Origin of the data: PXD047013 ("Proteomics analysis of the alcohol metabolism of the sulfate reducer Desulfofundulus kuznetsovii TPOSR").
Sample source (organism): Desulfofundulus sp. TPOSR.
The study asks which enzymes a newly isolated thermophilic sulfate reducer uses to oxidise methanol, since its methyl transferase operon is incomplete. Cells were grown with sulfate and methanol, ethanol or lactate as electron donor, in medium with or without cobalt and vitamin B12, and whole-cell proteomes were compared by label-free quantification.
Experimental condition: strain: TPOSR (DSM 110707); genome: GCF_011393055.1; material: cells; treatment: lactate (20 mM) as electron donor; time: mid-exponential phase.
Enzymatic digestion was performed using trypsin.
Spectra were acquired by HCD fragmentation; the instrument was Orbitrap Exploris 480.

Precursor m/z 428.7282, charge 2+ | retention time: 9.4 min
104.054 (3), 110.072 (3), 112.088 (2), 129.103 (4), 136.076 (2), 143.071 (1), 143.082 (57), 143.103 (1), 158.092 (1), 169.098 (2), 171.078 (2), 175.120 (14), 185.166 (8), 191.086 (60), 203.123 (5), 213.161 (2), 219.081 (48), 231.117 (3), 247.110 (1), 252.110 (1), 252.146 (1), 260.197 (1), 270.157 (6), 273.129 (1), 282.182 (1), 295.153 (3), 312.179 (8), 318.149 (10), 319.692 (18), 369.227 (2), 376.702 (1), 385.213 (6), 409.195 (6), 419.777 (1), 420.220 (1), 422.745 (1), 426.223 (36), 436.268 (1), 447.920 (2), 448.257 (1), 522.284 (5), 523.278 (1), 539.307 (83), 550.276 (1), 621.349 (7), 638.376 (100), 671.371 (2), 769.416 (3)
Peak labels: 175.120 [y1 +R], 312.179 [y2 +H], 426.223 [y3 +N], 539.307 [y4 +I], 270.157 [y4^2], 638.376 [y5 +V], 319.692 [y5^2], 769.416 [y6 +M], 385.213 [y6^2], 219.081 [b2 +SM], 318.149 [b3 +V], 158.092 [y1-NH3], 295.153 [y2-NH3], 409.195 [y3-NH3], 522.284 [y4-NH3], 621.349 [y5-NH3], 376.702 [y6-NH3^2], 191.086 [a2], 420.220 [precursor-NH3^2], 185.166 [internal-VI-CO], 203.123 [internal-MV-CO], 213.161 [internal-VI], 231.117 [internal-MV], 252.110 [internal-NH], 104.054 [immonium M], 110.072 [immonium H], 112.088 [immonium R-NH3]
Suggested sequence: SMVINHR, secure
Elemental formula: C35H61N13O10S
Theoretical neutral mass: 855.4385 Da
Explained intensity: 83%
Cleavages seen: 6 of 6
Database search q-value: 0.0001